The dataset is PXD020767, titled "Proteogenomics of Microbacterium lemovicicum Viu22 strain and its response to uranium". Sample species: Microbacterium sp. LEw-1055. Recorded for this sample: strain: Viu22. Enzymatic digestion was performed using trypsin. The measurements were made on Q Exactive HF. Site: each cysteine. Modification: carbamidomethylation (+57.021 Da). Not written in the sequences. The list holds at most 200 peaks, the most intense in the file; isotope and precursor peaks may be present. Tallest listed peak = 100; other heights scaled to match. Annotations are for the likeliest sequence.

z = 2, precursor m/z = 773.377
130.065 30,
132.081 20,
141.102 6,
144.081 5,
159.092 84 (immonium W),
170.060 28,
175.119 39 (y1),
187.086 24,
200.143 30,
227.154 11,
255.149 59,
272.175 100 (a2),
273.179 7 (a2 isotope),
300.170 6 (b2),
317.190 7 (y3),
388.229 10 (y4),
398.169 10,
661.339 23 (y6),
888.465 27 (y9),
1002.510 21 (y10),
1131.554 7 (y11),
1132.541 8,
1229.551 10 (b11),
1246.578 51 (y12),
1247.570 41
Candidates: {"WIDENGGLSWAAAR": "near certain"}
Modified residues: none
Chemical formula: C69H100N20O21
Theoretical neutral mass: 1544.7372 Da
Backbone bonds with an ion: 8 of 13
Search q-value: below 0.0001
Precursor neutral mass: 1544.739 Da